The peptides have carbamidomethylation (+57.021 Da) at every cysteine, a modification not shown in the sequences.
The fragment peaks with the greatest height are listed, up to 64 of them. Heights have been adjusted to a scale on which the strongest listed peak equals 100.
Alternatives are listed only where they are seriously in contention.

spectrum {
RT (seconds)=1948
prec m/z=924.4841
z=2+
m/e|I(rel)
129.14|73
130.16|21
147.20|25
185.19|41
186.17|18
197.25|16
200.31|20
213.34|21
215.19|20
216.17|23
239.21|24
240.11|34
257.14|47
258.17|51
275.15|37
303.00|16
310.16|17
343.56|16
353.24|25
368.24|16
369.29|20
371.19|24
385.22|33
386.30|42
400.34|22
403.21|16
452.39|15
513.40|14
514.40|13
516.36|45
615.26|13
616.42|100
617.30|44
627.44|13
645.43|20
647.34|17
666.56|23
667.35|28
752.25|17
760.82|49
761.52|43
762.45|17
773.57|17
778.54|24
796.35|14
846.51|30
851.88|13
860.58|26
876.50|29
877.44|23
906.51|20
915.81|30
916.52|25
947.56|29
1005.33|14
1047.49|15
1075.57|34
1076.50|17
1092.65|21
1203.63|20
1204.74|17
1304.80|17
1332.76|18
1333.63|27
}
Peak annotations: 147.20 -> y_1, 275.15 -> y_2, 403.21 -> y_3, 516.36 -> y_4, 645.43 -> y_5, 773.57 -> y_6, 760.82 -> y_12 2+, 213.34 -> b_2, 647.34 -> b_5, 762.45 -> b_6, 876.50 -> b_7, 947.56 -> b_8, 1075.57 -> b_9, 1203.63 -> b_10, 1332.76 -> b_11, 129.14 -> y_1-H2O, 257.14 -> y_2-H2O, 258.17 -> y_2-NH3, 385.22 -> y_3-H2O, 386.30 -> y_3-NH3, 627.44 -> y_5-H2O, 310.16 -> b_3-H2O, 185.19 -> a_2, 915.81 -> precursor-H2O 2+, 1076.50 -> b_9 13C, 1204.74 -> b_10 13C
Putative peptide: IVDYRDNAQKELQQK (confidence 0.99)
Modifications: none
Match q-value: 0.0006
Neutral mass: 1846.954 Da
Stretches of unproven order: I1-V2, Y4-R5

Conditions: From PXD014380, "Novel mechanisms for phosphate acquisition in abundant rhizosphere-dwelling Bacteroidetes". This sample is of Flavobacterium sp. 316 origin. Recorded for this sample: strain: DSM2064 (UW101); treatment: phosphate deplete; dose: 50 µM KH2PO4; medium: Minimal A medium with glucose. Digestion protease: trypsin. Measurements were performed with Orbitrap Fusion ETD as the instrument. Fragment m/z values are accurate only to about 0.5.